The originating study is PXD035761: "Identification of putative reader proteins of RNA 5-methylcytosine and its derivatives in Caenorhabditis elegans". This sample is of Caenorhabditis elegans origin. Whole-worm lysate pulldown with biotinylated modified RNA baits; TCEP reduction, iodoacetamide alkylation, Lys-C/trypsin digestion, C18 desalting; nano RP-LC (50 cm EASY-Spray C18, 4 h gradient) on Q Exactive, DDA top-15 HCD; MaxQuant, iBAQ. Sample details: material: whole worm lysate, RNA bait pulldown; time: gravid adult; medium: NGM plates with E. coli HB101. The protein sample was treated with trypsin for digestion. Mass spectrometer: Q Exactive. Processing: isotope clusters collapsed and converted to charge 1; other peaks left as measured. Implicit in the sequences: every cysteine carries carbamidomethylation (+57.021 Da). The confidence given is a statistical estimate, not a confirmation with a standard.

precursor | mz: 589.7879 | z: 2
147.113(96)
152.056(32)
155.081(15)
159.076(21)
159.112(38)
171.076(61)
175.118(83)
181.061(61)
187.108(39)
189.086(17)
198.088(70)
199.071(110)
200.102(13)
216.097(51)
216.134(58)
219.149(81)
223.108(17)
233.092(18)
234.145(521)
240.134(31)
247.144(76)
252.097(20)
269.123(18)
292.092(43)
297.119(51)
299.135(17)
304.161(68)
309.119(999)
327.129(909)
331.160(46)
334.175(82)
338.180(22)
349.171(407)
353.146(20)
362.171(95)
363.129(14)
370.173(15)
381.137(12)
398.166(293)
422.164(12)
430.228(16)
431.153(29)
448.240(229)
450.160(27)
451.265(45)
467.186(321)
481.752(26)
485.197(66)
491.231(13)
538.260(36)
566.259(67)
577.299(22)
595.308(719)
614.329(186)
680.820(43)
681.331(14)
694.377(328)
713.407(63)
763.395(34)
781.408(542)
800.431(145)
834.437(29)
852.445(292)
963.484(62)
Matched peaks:
m/z 147.113: y1
m/z 159.076: int(AS)
m/z 159.112: int(SV-CO)
m/z 171.076: a2
m/z 181.061: b2-H2O
m/z 187.108: int(SV)
m/z 198.088: int(SQ-H2O)
m/z 199.071: b2
m/z 200.102: int(QA)
m/z 216.097: int(SQ)
m/z 216.134: y2-H2O
m/z 219.149: int(VF-CO)
m/z 234.145: y2
m/z 247.144: int(VF)
m/z 299.135: a3
m/z 309.119: b3-H2O
m/z 327.129: b3
m/z 331.160: y3-H2O
m/z 334.175: int(SVF)
m/z 349.171: y3
m/z 362.171: int(FVD)
m/z 370.173: a4
m/z 381.137: b4-NH3
m/z 398.166: b4
m/z 430.228: y4-H2O
m/z 448.240: y4
m/z 467.186: b5-H2O
m/z 481.752: y9-H2O++
m/z 485.197: b5
m/z 566.259: b6-H2O
m/z 577.299: y5-H2O
m/z 595.308: y5
m/z 694.377: y6
m/z 763.395: y7-H2O
m/z 781.408: y7
m/z 834.437: y8-H2O
m/z 852.445: y8
m/z 963.484: y9-NH3
Proposed peptides:
  [Gln->pyro-Glu]-QSQASVFVDSK | 0.99
PTMs: cyclisation to pyroglutamate on the N-terminus
Formula: C51H79N13O19
Bonds covered: 9 of 10
Protein: WD repeat-containing protein 89 (CELE_T18D3.1, Q22540)
Protein positions: 223-233
Observed mass: 1177.561 Da
Order not fixed by the main ion series: Q1-S2